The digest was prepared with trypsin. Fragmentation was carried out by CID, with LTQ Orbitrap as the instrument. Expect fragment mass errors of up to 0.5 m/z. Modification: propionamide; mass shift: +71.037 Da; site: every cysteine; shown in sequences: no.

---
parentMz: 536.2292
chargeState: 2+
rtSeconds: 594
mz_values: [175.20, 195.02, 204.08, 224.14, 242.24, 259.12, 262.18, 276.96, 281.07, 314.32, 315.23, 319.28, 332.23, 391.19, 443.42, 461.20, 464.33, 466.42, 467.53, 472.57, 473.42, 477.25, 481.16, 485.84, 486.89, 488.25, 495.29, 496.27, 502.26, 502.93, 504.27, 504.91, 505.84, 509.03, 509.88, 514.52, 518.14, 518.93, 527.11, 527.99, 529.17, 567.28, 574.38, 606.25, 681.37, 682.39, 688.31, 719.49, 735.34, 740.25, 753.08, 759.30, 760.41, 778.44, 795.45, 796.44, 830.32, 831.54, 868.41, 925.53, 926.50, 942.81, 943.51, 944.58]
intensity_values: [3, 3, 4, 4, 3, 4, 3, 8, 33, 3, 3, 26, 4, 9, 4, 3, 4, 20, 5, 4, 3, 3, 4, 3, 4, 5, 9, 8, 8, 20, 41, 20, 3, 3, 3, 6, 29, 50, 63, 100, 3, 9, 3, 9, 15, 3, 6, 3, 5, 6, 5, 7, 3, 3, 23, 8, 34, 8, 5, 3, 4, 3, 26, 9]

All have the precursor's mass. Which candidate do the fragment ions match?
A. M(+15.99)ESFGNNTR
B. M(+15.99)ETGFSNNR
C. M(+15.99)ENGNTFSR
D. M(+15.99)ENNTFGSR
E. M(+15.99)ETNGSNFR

M(+15.99)ENNTFGSR, option D.

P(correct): 0.99
Marked peaks:
175.20: y(1)+
259.12: b(2)-H2O+
262.18: y(2)+
319.28: y(3)+
391.19: b(3)+
466.42: y(4)+
467.53: y(4)+ 13C
477.25: a(4)+
488.25: b(4)-NH3+
527.11: parent-H2O++
567.28: y(5)+
606.25: b(5)+
681.37: y(6)+
682.39: y(6)+ 13C
735.34: b(6)-H2O+
778.44: y(7)-NH3+
795.45: y(7)+
796.44: y(7)+ 13C